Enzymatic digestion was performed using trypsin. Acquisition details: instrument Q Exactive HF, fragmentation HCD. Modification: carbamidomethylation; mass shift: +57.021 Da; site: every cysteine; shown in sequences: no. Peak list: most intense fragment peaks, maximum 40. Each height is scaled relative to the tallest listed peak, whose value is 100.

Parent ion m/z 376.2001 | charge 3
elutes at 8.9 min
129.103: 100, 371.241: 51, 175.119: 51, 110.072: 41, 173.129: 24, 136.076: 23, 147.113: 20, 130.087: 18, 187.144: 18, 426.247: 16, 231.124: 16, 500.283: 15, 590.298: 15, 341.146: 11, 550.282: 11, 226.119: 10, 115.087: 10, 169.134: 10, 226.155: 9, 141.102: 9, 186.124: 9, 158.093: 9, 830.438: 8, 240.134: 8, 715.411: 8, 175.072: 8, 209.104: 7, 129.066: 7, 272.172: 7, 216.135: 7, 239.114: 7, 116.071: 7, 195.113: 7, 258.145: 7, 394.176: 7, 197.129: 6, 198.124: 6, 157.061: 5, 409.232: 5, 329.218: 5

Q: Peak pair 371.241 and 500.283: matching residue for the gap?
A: A residue mass of 129.043, that of glutamate (E), matches the observed gap of 129.042.

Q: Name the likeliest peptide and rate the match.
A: APQDSKEPVR 0.99

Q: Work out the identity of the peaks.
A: a2+ = 141.102; y1-NH3+ = 158.093; y1+ = 175.119; y3++ = 186.124; internal PQD = 341.146; y3+ = 371.241; b4-H2O+ = 394.176; y4+ = 500.283; y6+ = 715.411; y7+ = 830.438

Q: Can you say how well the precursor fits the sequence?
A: We calculate m/z 376.1999, so the error is +0.6 ppm.

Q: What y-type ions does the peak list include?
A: y1, y3, y4, y6 and y7.

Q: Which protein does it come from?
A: Isoform 2 of Protein crumbs homolog 3 (Crb3, Q8QZT4-2), residues 103 to 112.